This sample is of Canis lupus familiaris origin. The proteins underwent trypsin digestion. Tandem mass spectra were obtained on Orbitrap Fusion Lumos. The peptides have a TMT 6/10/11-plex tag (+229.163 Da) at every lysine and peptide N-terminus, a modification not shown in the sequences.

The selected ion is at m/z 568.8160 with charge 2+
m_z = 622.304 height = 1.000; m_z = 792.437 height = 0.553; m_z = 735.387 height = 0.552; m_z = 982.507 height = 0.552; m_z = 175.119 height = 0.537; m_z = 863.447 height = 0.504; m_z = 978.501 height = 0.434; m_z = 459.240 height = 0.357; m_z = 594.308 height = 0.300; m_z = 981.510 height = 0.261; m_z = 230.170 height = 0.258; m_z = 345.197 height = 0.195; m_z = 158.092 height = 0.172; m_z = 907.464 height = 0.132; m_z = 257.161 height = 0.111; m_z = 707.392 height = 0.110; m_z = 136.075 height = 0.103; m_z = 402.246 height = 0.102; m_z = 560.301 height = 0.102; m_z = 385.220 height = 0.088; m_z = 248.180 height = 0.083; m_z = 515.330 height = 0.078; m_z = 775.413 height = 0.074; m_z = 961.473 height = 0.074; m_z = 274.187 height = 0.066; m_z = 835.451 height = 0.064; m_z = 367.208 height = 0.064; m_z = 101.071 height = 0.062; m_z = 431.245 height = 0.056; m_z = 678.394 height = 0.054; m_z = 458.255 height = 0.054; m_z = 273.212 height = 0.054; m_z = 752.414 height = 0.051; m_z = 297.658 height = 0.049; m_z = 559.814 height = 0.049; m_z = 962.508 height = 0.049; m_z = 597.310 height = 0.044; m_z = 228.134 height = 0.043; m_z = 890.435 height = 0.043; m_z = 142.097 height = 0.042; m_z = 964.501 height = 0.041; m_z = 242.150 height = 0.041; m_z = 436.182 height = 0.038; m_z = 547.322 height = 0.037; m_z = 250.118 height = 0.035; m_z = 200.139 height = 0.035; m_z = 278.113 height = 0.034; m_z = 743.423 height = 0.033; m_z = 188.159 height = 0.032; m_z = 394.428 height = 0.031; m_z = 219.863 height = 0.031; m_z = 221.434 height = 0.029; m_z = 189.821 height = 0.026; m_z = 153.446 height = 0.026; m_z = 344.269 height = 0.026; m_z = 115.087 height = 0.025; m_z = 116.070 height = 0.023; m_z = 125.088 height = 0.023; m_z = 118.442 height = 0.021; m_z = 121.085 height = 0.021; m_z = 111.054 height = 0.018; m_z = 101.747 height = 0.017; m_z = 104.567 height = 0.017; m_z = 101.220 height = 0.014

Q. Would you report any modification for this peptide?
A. No, none.

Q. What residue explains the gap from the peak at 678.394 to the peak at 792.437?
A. A residue mass of 114.043, that of asparagine (N), matches the observed gap of 114.043.

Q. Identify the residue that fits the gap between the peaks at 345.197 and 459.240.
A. Observed difference: 114.043. Matching residue: asparagine (N). Residue mass: 114.043.

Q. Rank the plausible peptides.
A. DNYIQVR
Confidence: almost certain

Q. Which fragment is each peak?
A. 101.071: Imm-Q, 136.075: Imm-Y, 158.092: y1-NH3, 175.119: y1, 200.139: int(QV-CO), 228.134: int(QV), 230.170: tag ion, 242.150: int(IQ), 250.118: int(NY-CO), 257.161: y2-NH3, 274.187: y2, 278.113: int(NY), 345.197: b1, 385.220: y3-NH3, 402.246: y3, 431.245: a2, 459.240: b2, 515.330: y4, 559.814: p-H2O^2, 560.301: p-NH3^2, 594.308: a3, 622.304: b3, 678.394: y5, 707.392: a4, 735.387: b4, 775.413: y6-NH3, 792.437: y6, 835.451: a5, 863.447: b5, 962.508: b6

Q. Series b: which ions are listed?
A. b1, b2, b3, b4, b5 and b6.

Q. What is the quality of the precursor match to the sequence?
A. The calculated m/z is 568.8167, so the error is -1.2 ppm.

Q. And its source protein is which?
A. Acyl-CoA thioesterase 9 (ACOT9, A0A8C0N8K0), residues 381 to 387.

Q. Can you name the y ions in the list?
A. y1, y2, y3, y4, y5 and y6.